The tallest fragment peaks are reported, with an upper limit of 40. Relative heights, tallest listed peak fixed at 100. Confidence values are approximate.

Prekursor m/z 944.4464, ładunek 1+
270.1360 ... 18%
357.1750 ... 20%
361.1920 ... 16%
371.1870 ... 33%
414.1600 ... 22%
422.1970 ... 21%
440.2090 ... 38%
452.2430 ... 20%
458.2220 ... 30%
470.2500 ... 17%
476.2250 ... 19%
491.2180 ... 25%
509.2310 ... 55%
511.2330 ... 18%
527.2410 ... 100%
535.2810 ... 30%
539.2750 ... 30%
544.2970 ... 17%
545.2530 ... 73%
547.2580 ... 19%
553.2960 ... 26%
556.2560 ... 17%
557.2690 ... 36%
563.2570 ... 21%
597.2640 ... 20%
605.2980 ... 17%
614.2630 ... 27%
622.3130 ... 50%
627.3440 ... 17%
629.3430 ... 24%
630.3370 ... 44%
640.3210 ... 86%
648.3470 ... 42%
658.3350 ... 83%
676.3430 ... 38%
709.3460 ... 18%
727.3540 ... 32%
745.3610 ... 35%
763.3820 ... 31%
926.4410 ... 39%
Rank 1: STSISSLSY
Confidence: secure
Theoretical neutral mass: 943.4498 Da; Precursor error: -11.3 ppm; Bonds covered: 5 of 8; Taxon: Homo sapiens; Neutral mass: 943.439 Da; Order taken from the database: S1-I4
Identified fragments:
371.1870 → b4-18
458.2220 → b5-18
476.2250 → b5
545.2530 → b6-18
556.2560 → y5
563.2570 → b6
648.3470 → a7
658.3350 → b7-18
676.3430 → b7
745.3610 → b8-18
763.3820 → b8
926.4410 → p-18

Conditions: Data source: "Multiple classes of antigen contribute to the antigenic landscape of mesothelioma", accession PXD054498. The sample comes from Homo sapiens. No enzymatic digestion preceded the measurement of these peptides. Acquisition was done on Bruker Daltonics timsTOF series.